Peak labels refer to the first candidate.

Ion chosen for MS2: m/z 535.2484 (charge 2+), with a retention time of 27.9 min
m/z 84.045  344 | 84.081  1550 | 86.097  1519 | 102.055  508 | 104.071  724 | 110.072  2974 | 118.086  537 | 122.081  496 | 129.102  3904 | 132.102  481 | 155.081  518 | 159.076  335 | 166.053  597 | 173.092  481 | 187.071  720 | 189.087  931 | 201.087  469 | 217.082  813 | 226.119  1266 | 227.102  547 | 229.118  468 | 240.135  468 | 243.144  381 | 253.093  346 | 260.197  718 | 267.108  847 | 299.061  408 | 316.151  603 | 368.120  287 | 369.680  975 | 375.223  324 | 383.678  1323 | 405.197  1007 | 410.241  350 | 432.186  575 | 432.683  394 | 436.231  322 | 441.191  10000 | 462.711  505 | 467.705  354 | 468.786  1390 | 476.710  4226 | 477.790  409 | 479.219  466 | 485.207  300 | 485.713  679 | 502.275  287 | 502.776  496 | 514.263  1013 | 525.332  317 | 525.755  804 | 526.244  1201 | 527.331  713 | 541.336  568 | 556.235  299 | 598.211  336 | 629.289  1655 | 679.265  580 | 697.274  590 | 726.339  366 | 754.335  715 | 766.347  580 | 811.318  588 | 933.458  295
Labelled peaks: y1 118.086; y5 556.235; b4 514.263; b5 629.289; b6 766.347; b6^2 383.678; b7^2 441.191; b8^2 476.710; b7-18^2 432.186; b7-17^2 432.683; b8-18^2 467.705; precursor-18^2 526.244; DA-28 internal 159.076; DA internal 187.071; ID internal 229.118; DH internal 253.093; DDH internal 368.120; immonium E-18 84.045; immonium L/I 86.097; immonium E 102.055; immonium H 110.072
Best candidate: REIDDHDAV (99%)
Error: -1.3 ppm; Backbone bonds with an ion: 5 of 8; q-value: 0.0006; Protein's organism: Homo sapiens; Order taken from the database: R1-D4

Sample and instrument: Species of origin: Homo sapiens. There was no protease digestion in this experiment. Peptides were fragmented with HCD and the spectra were recorded on Q Exactive.